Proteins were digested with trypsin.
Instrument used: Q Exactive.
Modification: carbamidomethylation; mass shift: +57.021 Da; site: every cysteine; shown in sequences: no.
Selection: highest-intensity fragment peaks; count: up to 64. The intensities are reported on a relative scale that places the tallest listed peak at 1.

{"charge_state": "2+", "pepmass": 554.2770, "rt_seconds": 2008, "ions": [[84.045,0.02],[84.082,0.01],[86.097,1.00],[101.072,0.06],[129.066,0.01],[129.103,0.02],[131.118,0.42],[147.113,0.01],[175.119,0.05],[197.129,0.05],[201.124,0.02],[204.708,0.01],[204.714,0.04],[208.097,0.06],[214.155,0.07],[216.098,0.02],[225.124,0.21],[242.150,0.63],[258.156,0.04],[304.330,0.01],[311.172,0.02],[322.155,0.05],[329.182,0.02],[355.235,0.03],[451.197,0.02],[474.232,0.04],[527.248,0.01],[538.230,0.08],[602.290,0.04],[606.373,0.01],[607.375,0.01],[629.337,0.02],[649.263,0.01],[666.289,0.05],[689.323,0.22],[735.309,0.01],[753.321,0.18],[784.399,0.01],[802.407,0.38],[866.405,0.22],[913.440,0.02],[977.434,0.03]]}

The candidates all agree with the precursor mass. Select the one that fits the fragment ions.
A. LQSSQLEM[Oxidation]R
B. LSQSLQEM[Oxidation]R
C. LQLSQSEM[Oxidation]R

LQLSQSEM[Oxidation]R (C). Matched b and y ions stand at 6 for A, 5 for B and 9 for C.

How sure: 0.99
Fragment matches: 86.097 -> immonium L/I; 242.150 -> b2; 802.407 -> y7-CH4SO; 866.405 -> y7; 689.323 -> y6-CH4SO; 225.124 -> b2-NH3; 753.321 -> y6; 538.230 -> y4; 214.155 -> a2; 101.072 -> immonium Q; 666.289 -> y5; 322.155 -> y2; 175.119 -> y1; 474.232 -> y4-CH4SO; 602.290 -> y5-CH4SO; 258.156 -> y2-CH4SO; 977.434 -> y8-NH3; 355.235 -> b3; 84.045 -> immonium E-H2O; 216.098 -> internal SQ; 201.124 -> internal LS; 311.172 -> internal QLS-H2O; 329.182 -> internal QLS; 451.197 -> y3; 649.263 -> y5-NH3; 735.309 -> y6-H2O